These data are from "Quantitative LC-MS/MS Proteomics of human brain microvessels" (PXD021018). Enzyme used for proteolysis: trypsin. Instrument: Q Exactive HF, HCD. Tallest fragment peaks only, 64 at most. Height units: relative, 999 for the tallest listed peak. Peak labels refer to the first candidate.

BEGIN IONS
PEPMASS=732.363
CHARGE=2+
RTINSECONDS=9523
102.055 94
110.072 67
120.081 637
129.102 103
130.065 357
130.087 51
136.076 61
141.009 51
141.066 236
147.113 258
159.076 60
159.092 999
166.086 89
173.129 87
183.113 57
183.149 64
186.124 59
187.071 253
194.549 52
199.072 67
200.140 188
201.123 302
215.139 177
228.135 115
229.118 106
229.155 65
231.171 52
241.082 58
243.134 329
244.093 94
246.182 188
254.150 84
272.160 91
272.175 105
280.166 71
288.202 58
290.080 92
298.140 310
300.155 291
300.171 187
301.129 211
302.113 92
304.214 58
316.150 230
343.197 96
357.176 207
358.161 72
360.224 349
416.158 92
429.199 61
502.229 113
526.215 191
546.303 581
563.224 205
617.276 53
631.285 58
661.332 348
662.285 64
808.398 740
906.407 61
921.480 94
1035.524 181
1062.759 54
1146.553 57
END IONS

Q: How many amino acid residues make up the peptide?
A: Peptide length = 12 residues.

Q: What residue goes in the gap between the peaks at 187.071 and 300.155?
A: The separation is 113.084, consistent with leucine or isoleucine (L/I) at residue mass 113.084.

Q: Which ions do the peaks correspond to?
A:
147.113	y1
246.182	y2
360.224	y3
546.303	y4
661.332	y5
808.398	y6
921.480	y7
1035.524	y8
187.071	b2
300.155	b3
429.199	b4
129.102	y1-H2O
130.087	y1-NH3
229.155	y2-NH3
343.197	y3-NH3
1146.553	y9-H2O
526.215	b5-NH3
159.076	a2
272.160	a3
200.140	internal NI-CO
201.123	internal DL-CO
215.139	internal LE-CO
228.135	internal NI
229.118	internal DL
243.134	internal LE
244.093	internal EN
301.129	internal WN
302.113	internal DW
357.176	internal LEN
358.161	internal DLE
416.158	internal DWN
563.224	internal FDWN
102.055	imm(E)
120.081	imm(F)
159.092	imm(W)

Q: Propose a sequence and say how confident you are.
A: ADLENIFDWNVK - firm, 99%

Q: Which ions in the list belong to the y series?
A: y1, y2, y3, y4, y5, y6, y7 and y8.